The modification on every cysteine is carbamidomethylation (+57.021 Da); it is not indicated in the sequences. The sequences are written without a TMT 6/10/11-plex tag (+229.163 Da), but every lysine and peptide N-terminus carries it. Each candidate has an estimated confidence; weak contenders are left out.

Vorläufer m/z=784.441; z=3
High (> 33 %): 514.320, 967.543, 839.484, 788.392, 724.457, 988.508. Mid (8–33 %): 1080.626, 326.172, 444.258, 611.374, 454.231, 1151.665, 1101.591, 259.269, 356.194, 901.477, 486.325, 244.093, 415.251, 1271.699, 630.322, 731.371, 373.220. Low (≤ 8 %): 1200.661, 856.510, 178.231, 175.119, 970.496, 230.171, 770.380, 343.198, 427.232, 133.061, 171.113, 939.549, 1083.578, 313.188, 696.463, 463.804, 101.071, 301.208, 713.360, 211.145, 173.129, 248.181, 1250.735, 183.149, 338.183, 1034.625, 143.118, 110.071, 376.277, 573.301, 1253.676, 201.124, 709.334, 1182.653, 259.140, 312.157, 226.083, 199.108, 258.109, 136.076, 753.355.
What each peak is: y1 +R at 175.12 | y3 +PT at 373.22 | y4 +A at 444.26 | y5 +E at 573.30 | y6 +G at 630.32 | y7 +T at 731.37 | y8 +G at 788.39 | y9 +I at 901.48 | y10 +S at 988.51 | y11 +L at 1101.59 | y12 +V at 1200.66 | y13 +A at 1271.70 | b1 +A at 301.21 | b2 +N at 415.25 | b3 +V at 514.32 | b4 +P at 611.37 | b5 +L at 724.46 | b6 +D at 839.48 | b7 +Q at 967.54 | b8 +I at 1080.63 | b9 +A at 1151.67 | b10 +V at 1250.74 | y2-NH3 at 259.14 | y3-NH3 at 356.19 | y4-NH3 at 427.23 | y7-H2O at 713.36 | y8-H2O at 770.38 | y10-H2O at 970.50 | y11-H2O at 1083.58 | y12-H2O at 1182.65 | a3 at 486.33 | a5 at 696.46 | a7 at 939.55 | int(AV-CO) at 143.12 | int(AV) at 171.11 | int(LS-CO) at 173.13 | int(PL-CO) at 183.15 | int(PT) at 199.11 | int(LS) at 201.12 | int(PL) at 211.15 | int(DQ) at 244.09 | int(GEA) at 258.11 | int(QIA) at 313.19 | int(PLD) at 326.17 | int(PLDQ) at 454.23 | immonium Q at 101.07 | intact tag at 230.17
Best candidate: ANVPLDQIAVLSIGTGEAPTR (almost certain, 99%)
PTMs: only the fixed ones; From protein: Putative sporulation hydrolase CotR (cotR, O06996); Organism: Bacillus subtilis; Observed mass: 2350.301 Da; Residues whose order the peaks leave open: P19-T20

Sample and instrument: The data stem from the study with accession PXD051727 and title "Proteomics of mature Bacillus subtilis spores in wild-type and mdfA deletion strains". The origin of the sample is Bacillus subtilis PY79. Experimental condition: strain: PY79; material: mature spores; extract: high pH reversed-phase peptide fraction; fraction: 5. Enzyme: trypsin. The instrument used was Orbitrap Fusion.